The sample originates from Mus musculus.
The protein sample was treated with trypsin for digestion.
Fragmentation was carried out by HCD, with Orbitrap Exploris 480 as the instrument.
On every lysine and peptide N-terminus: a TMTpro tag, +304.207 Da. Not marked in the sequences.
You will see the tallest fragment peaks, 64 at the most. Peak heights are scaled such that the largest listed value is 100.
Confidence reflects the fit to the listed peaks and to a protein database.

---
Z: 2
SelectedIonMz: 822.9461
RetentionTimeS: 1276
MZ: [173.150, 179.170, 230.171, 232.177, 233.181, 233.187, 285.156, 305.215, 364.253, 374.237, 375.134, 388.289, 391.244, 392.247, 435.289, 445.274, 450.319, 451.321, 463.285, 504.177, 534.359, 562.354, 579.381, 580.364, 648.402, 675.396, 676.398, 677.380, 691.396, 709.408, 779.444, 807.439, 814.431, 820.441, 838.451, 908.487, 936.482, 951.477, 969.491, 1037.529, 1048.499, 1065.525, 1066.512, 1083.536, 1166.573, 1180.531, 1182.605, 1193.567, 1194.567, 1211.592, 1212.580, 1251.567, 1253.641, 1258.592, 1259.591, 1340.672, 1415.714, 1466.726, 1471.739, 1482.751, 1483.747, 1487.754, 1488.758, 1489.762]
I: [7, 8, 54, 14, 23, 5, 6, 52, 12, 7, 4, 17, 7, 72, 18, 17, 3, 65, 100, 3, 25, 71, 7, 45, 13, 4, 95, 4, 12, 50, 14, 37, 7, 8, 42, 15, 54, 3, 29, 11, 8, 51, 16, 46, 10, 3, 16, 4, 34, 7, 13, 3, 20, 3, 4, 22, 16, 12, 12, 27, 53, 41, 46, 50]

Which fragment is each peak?
285.156 = internal AVN; 305.215 = intact tag; 364.253 = a1; 375.134 = internal NME; 392.247 = b1; 435.289 = a2; 445.274 = b2-H2O; 451.321 = y1; 463.285 = b2; 504.177 = internal NMEE; 534.359 = a3; 562.354 = b3; 580.364 = y2; 648.402 = a4; 676.398 = b4; 691.396 = y3-H2O; 709.408 = y3; 779.444 = a5; 807.439 = b5; 814.431 = parent-NH3++; 820.441 = y4-H2O; 838.451 = y4; 908.487 = a6; 936.482 = b6; 951.477 = y5-H2O; 969.491 = y5; 1037.529 = a7; 1048.499 = b7-NH3; 1065.525 = b7; 1066.512 = y6-NH3; 1083.536 = y6; 1166.573 = a8; 1182.605 = y7; 1194.567 = b8; 1253.641 = y8

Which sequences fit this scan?
SAVNMEEEK (secure)

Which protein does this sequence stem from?
Alpha-mannosidase 2 (Man2a1, P27046), residues 989 to 997.

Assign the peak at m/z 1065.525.
For m/z 1065.525, the assignment is b7: the first 7 residues (SAVNMEE), charge 1+.